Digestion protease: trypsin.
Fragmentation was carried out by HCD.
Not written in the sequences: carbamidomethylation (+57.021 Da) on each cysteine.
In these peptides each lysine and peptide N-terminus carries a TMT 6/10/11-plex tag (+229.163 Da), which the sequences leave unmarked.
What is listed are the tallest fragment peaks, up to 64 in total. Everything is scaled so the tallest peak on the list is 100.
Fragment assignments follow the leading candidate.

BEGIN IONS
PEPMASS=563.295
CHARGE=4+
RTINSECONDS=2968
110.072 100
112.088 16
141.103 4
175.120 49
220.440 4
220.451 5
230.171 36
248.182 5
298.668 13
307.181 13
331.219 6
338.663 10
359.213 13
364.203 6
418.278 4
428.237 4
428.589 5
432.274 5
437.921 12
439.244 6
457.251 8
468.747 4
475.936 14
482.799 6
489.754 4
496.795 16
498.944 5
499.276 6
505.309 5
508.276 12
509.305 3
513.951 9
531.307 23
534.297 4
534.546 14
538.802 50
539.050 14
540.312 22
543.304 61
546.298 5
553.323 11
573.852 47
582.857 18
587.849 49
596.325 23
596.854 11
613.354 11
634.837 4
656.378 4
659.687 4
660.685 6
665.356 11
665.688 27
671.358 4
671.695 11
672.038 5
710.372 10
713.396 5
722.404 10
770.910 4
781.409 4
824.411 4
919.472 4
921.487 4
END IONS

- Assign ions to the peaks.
  175.12 -> y1, 331.22 -> y2, 613.35 -> y5, 307.18 -> y5(2+), 364.20 -> y6(2+), 489.75 -> y8(2+), 546.30 -> y9(2+), 359.21 -> b1, 432.27 -> b3(2+), 496.80 -> b4(2+), 428.24 -> y3-17, 499.28 -> y4-17, 596.33 -> y5-17, 298.67 -> y5-17(2+), 710.37 -> y6-17, 824.41 -> y7-17, 531.31 -> b5-98(2+), 587.85 -> b6-98(2+), 656.38 -> b7-98(2+), 713.40 -> b8-98(2+), 538.80 -> p-98(4+), 439.24 -> PANR internal, 110.07 -> imm. H, 112.09 -> imm. R-17, 230.17 -> whole tag, 539.05 -> p-98(4+)+i

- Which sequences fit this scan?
  EFKES(+79.97)LHNNPANRR
ID confidence: 0.99
Other candidates: none found

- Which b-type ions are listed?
  b1, b3 and b4.

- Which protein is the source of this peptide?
  Voltage-dependent calcium channel gamma-3 subunit (Cacng3, Q9JJV5), residues 298 to 311.

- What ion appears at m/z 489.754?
  m/z 489.754 corresponds to y8(2+), i.e. the last 8 residues (HNNPANRR), charge 2+.

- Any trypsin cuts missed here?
  Yes, 2: after K3 and R13.